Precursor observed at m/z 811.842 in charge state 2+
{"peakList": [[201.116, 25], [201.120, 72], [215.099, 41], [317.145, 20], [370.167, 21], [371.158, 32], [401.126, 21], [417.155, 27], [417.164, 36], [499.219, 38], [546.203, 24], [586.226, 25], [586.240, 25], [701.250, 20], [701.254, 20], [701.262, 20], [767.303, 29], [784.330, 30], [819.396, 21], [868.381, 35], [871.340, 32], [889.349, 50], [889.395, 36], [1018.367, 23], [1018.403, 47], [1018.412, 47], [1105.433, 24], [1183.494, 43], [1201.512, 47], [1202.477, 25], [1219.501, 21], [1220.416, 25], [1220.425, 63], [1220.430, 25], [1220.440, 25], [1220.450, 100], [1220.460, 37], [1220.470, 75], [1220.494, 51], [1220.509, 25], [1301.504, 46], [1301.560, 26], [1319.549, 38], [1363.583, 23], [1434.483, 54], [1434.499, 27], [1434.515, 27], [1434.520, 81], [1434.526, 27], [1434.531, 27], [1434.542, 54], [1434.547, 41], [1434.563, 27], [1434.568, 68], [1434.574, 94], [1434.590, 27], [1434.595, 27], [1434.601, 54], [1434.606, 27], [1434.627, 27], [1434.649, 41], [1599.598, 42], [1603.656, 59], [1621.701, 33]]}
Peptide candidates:
* APSDQSDTSESDVDLG - confident, 99%
Calculated mass: 1621.6591 Da | Share of listed intensity explained: 24% | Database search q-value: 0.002 | Protein's organism: Homo sapiens | Order not shown by the fragments: A1-D4, T8-S9, L15-G16
Peaks accounted for: b4 = 371.158 | b5 = 499.219 | b6 = 586.240 | b7 = 701.262 | b9 = 889.349 | b10 = 1018.403 | b11 = 1105.433 | b12 = 1220.450 | b13 = 1319.549 | b14 = 1434.547 | b8-H2O = 784.330 | b9-H2O = 871.340 | b12-H2O = 1202.477 | b13-H2O = 1301.504 | int. SDVD = 417.164

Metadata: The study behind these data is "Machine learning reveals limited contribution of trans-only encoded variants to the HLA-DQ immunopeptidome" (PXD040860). The biological source of the sample is Homo sapiens. Experimental condition: run type: fraction series; strain: IHW09031; material: HLA-homozygous B lymphoblastoid cells; medium: RPMI with 15% fetal bovine serum and sodium pyruvate; extract: HLA-DQ-bound peptides (SPVL3 antibody affinity eluate); fraction: RP-HPLC fraction 17. Was there a digestion step? No, the peptides were measured without protease treatment. The measurements were made on TripleTOF 5600.